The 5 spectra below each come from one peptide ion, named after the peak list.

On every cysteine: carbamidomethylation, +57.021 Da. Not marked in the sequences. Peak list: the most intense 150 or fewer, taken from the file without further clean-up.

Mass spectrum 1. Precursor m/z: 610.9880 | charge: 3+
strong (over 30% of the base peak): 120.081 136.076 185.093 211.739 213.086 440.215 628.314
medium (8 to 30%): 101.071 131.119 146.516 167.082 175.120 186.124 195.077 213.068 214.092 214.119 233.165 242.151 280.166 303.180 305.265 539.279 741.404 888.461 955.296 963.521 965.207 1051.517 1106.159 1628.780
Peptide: [+26.0157]-EGLNVLQYFISTHGAR
Confidence: probable, 90%
Fragment annotation: 101.071 (immonium Q), 120.081 (immonium F), 136.076 (immonium Y), 175.120 (y1), 185.093 (a2), 186.124 (internal NV-CO), 195.077 (b2-H2O), 213.086 (b2), 214.092 (b2 iso1), 214.119 (internal NV), 242.151 (internal LQ), 303.180 (y3), 440.215 (b4), 539.279 (b5), 628.314 (y6), 741.404 (y7), 888.461 (y8), 1051.517 (y9)

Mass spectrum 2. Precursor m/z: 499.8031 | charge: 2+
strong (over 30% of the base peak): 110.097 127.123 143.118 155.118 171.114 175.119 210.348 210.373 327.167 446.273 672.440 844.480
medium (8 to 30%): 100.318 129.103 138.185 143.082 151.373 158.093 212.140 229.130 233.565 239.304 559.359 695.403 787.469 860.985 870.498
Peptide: [+26.0157]-KGDILTVAR
Confidence: probable, 90%
Fragment annotation: 127.123 (a1), 143.118 (internal VA-CO), 155.118 (b1), 158.093 (y1-NH3), 171.114 (internal VA), 175.119 (y1), 212.140 (b2), 229.130 (y2-NH3), 327.167 (b3), 446.273 (y4), 559.359 (y5), 672.440 (y6), 787.469 (y7)

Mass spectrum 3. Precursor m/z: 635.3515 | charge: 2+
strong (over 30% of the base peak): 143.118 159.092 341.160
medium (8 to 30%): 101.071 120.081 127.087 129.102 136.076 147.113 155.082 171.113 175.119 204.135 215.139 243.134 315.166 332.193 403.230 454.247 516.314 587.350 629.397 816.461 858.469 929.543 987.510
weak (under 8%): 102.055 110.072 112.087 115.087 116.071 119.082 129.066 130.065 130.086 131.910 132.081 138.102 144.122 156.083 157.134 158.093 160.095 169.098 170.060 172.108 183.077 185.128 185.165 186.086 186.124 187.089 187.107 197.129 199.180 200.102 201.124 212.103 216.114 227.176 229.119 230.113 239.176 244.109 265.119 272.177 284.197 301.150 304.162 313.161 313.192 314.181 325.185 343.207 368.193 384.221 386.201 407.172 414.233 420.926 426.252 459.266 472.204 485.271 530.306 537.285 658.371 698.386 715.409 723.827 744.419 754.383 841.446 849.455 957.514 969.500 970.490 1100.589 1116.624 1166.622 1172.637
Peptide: PGWLTQALAQGK
Confidence: confident, 99%
Fragment annotation: 101.071 (immonium Q), 127.087 (a2), 129.102 (y1-H2O), 130.086 (y1-NH3), 147.113 (y1), 155.082 (b2), 156.083 (b2 iso1), 157.134 (internal AL-CO), 158.093 (internal QG-CO), 159.092 (immonium W), 160.095 (immonium W iso1), 172.108 (internal QA-CO), 185.128 (internal AL), 186.086 (internal QG), 186.124 (y2-H2O), 187.107 (y2-NH3), 197.129 (internal LT-H2O), 200.102 (internal QA), 204.135 (y2), 212.103 (internal TQ-H2O), 215.139 (internal LT), 216.114 (internal GW-CO), 230.113 (internal TQ), 244.109 (internal GW), 301.150 (internal TQA), 314.181 (y3-H2O), 315.166 (y3-NH3), 332.193 (y3), 341.160 (b3), 384.221 (internal QALA), 386.201 (y4-NH3), 403.230 (y4), 414.233 (internal LTQA), 426.252 (a4), 454.247 (b4), 516.314 (y5), 537.285 (b5-H2O), 587.350 (y6), 698.386 (y7-NH3), 715.409 (y7), 754.383 (b7), 816.461 (y8), 849.455 (b8-H2O), 929.543 (y9), 1172.637 (y11)

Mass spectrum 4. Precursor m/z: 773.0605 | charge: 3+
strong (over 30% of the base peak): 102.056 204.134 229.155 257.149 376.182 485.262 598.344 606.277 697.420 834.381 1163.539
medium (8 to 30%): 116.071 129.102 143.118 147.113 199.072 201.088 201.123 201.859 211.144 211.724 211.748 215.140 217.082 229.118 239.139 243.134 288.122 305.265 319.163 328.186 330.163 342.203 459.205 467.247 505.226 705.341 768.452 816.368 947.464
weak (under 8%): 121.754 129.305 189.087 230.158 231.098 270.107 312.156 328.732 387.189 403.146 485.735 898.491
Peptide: [+42.0106]-TLIDLVAESGISELEVTEGDGK
Confidence: probable, 85%
Fragment annotation: 102.056 (immonium E), 116.071 (a1), 129.102 (y1-H2O), 147.113 (y1), 189.087 (internal ES-CO), 199.072 (internal ES-H2O), 201.088 (internal AE), 201.123 (internal IS), 204.134 (y2), 215.140 (internal EL-CO), 217.082 (internal ES), 229.118 (internal ID), 229.155 (a2), 230.158 (a2 iso1), 231.098 (internal TE), 239.139 (b2-H2O), 243.134 (internal EL), 257.149 (b2), 319.163 (y3), 328.186 (internal DLV), 342.203 (internal LID), 376.182 (y4), 387.189 (internal VAES), 403.146 (internal TEGD), 459.205 (internal SELE), 467.247 (b4-H2O), 485.262 (b4), 505.226 (y5), 598.344 (b5), 606.277 (y6), 697.420 (b6), 705.341 (y7), 768.452 (b7), 816.368 (y8-H2O), 834.381 (y8), 947.464 (y9), 1163.539 (y11)

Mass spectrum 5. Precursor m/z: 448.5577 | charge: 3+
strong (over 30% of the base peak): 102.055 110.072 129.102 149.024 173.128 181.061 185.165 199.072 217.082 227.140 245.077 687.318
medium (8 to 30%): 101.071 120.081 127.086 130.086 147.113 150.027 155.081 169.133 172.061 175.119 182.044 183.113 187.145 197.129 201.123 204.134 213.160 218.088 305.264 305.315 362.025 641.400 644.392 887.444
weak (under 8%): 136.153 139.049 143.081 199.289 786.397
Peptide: DEVLTVHW[+31.9898]QGK
Confidence: probable, 85%
Fragment annotation: 101.071 (immonium Q), 102.055 (immonium E), 110.072 (immonium H), 129.102 (y1-H2O), 130.086 (y1-NH3), 147.113 (y1), 204.134 (y2), 217.082 (a2), 245.077 (b2), 687.318 (y5), 786.397 (y6), 887.444 (y7)

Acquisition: The analysed material came from Cupriavidus necator H16. The peptides result from digestion with trypsin. Run on Q Exactive HF. Peaks come from MaxQuant's processed lists, in which most multiply charged fragments are given as 1+.